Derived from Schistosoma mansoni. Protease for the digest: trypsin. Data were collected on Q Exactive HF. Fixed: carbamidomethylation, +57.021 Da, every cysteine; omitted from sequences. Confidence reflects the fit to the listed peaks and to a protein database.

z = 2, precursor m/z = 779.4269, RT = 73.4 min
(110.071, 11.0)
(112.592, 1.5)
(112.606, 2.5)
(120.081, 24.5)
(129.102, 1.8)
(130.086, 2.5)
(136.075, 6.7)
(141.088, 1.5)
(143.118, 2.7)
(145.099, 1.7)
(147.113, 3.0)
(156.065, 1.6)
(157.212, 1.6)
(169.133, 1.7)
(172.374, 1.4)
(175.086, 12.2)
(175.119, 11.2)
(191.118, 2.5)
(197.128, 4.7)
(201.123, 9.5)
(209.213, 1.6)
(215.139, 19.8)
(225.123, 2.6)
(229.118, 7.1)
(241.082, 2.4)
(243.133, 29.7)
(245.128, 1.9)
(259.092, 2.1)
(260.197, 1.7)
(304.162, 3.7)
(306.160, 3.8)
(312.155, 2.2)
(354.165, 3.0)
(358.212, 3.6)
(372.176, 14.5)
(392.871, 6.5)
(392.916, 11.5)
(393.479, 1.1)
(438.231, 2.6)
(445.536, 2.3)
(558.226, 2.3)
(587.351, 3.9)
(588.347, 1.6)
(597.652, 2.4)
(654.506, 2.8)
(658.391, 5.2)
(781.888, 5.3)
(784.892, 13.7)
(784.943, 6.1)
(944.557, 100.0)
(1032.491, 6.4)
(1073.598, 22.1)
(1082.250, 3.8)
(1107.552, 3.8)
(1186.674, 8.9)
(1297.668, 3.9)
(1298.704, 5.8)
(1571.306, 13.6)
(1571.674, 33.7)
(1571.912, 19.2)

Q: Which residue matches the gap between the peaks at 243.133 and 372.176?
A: Gap of 129.043 observed, consistent with residue mass 129.043 for glutamate (E).

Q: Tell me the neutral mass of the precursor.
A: 1556.839 Da [(m/z − 1.00728) × 2].

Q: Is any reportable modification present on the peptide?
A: No, none.

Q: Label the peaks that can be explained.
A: y1 = 175.119, y5 = 587.351, y8 = 944.557, y9 = 1073.598, y10 = 1186.674, b2 = 243.133, b3 = 372.176, y11-NH3 = 1298.704, b2-H2O = 225.123, b3-H2O = 354.165, a2 = 215.139, EE-H2O internal = 241.082, PF internal = 245.128, EE internal = 259.092, PFI internal = 358.212, F immonium = 120.081

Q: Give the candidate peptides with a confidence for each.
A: IEELEPFIIEAVR
Est. probability: 0.99

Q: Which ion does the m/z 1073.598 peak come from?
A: The ion at m/z 1073.598 is y9, corresponding to the last 9 residues (EPFIIEAVR), charge 1+.

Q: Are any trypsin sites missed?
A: Missed cleavages: none.

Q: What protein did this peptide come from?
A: Eukaryotic translation initiation factor 3 subunit M (A0A5K4F9L7), residues 312 to 324.